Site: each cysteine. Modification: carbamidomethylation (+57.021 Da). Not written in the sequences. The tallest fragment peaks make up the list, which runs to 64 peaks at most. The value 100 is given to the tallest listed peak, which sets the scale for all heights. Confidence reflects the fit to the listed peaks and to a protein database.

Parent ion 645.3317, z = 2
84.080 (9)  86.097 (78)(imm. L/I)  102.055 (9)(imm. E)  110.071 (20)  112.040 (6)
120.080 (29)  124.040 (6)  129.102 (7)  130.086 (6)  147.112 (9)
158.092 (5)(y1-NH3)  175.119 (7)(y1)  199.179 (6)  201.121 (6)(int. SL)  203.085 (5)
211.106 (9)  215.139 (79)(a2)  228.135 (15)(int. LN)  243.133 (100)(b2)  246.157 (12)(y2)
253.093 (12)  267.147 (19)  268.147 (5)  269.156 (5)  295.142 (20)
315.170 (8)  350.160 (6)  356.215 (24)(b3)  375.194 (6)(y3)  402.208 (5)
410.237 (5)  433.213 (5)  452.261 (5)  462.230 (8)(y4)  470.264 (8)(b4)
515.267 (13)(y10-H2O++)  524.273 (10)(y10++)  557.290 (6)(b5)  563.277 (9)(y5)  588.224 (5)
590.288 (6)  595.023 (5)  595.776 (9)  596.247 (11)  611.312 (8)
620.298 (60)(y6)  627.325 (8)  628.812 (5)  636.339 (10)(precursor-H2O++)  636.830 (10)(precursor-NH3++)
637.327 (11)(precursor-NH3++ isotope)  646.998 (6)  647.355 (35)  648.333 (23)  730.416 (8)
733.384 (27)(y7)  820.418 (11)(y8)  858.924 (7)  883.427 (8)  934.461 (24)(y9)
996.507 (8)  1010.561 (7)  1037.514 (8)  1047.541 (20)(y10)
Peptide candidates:
  LELNSLGTSEAR	0.99
Formula: C53H92N16O21; Calculated mass: 1288.6623 Da; Backbone bonds with an ion: 10 of 11; From protein: Histidine--tRNA ligase (hisS, A0A7L9GH07); Protein positions: 164-175; Organism: Pseudomonas taiwanensis; Measured neutral mass: 1288.649 Da; Order taken from the database: L1-E2

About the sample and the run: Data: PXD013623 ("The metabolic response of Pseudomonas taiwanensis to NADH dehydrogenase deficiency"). Sampled organism(s): Pseudomonas taiwanensis. The sample: strain: VLB120; material: cells. The protein sample was treated with trypsin for digestion. Instrument used: 6550 iFunnel Q-TOF LC/MS.